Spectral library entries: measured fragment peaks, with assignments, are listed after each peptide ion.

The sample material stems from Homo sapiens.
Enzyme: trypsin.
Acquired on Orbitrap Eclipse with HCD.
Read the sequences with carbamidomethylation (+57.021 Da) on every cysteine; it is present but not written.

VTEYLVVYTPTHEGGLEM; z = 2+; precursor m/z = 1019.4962
mz=110.071 RelativeIntensity=2654 ion=immonium H
mz=120.080 RelativeIntensity=1772
mz=126.054 RelativeIntensity=1248
mz=129.102 RelativeIntensity=921
mz=136.076 RelativeIntensity=3186 ion=immonium Y
mz=138.055 RelativeIntensity=5917
mz=168.065 RelativeIntensity=1252
mz=171.076 RelativeIntensity=835
mz=173.129 RelativeIntensity=892 ion=a2
mz=181.589 RelativeIntensity=9999
mz=183.113 RelativeIntensity=2910 ion=b2-H2O
mz=186.076 RelativeIntensity=1281
mz=201.123 RelativeIntensity=1660 ion=b2
mz=203.102 RelativeIntensity=803 ion=int. TE-CO
mz=204.086 RelativeIntensity=3369
mz=213.160 RelativeIntensity=788 ion=int. LV
mz=231.097 RelativeIntensity=2528 ion=int. TE
mz=239.115 RelativeIntensity=897 ion=int. TH
mz=249.160 RelativeIntensity=1133 ion=int. YL-CO
mz=261.090 RelativeIntensity=1119 ion=y2-H2O
mz=265.118 RelativeIntensity=1356 ion=int. YT
mz=267.109 RelativeIntensity=1425 ion=int. HE
mz=274.092 RelativeIntensity=2834
mz=277.156 RelativeIntensity=1075 ion=int. YL
mz=279.101 RelativeIntensity=1209 ion=y2
mz=288.507 RelativeIntensity=740
mz=292.100 RelativeIntensity=903
mz=293.113 RelativeIntensity=1794 ion=int. EY
mz=312.155 RelativeIntensity=3929 ion=b3-H2O
mz=330.166 RelativeIntensity=1703 ion=b3
mz=366.140 RelativeIntensity=2615
mz=376.221 RelativeIntensity=1045 ion=int. YLV
mz=394.162 RelativeIntensity=3646 ion=int. TEY
mz=406.200 RelativeIntensity=1077 ion=int. EYL
mz=472.201 RelativeIntensity=1497
mz=493.234 RelativeIntensity=1584 ion=b4
mz=507.245 RelativeIntensity=1349 ion=int. TEYL
mz=578.322 RelativeIntensity=1139 ion=a5
mz=588.301 RelativeIntensity=1496 ion=b5-H2O
mz=606.313 RelativeIntensity=3702 ion=b5
mz=664.335 RelativeIntensity=807
mz=687.379 RelativeIntensity=1050 ion=b6-H2O
mz=692.331 RelativeIntensity=1079
mz=705.386 RelativeIntensity=3366 ion=b6
mz=772.322 RelativeIntensity=1315 ion=y7
mz=804.452 RelativeIntensity=2825 ion=b7
mz=821.387 RelativeIntensity=924
mz=880.960 RelativeIntensity=1022
mz=935.993 RelativeIntensity=756
mz=944.979 RelativeIntensity=2126 ion=b17^2
mz=967.517 RelativeIntensity=3015 ion=b8
mz=968.495 RelativeIntensity=1348
mz=970.435 RelativeIntensity=7585 ion=y9
mz=1010.985 RelativeIntensity=1217 ion=prec-NH3^2
mz=1015.711 RelativeIntensity=1710
mz=1043.499 RelativeIntensity=788
mz=1055.493 RelativeIntensity=1115
mz=1068.558 RelativeIntensity=1829 ion=b9
mz=1071.481 RelativeIntensity=5538 ion=y10
mz=1234.543 RelativeIntensity=5643 ion=y11
mz=1333.620 RelativeIntensity=4878 ion=y12
mz=1432.672 RelativeIntensity=2718 ion=y13
mz=1433.696 RelativeIntensity=1786
mz=1839.848 RelativeIntensity=1115
Conf.: secure